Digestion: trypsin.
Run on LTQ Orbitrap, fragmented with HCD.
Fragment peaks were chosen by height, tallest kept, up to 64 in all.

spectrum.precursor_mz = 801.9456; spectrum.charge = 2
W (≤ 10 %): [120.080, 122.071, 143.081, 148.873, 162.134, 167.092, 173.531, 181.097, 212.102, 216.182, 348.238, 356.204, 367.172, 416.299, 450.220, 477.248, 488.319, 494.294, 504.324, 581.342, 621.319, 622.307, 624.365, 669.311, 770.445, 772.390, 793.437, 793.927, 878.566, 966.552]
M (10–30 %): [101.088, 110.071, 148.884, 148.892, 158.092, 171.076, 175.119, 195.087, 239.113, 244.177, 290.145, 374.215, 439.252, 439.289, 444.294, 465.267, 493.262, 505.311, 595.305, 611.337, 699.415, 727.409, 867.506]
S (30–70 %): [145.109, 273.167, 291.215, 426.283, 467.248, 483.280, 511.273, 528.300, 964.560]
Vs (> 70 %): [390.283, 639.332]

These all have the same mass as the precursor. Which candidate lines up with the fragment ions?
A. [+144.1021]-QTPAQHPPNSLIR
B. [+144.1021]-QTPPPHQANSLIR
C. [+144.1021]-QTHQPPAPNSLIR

It's C: [+144.1021]-QTHQPPAPNSLIR.

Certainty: 0.99
Labelled peaks: y1 +R (175.119); y4 +SLI (488.319); y6 +PN (699.415); y7 +A (770.445); y8 +P (867.506); y9 +P (964.560); b1 +[+144.1021]-Q (273.167); b2 +T (374.215); b3 +H (511.273); b4 +Q (639.332); y1-NH3 (158.092); b2-H2O (356.204); b3-H2O (493.262); b4-H2O (621.319); b4-NH3 (622.307); a3 (483.280); a4 (611.337); parent-NH3 2+ (793.437); int THQ (367.172); int PPAPN (477.248); imm H (110.071); tag ion (145.109)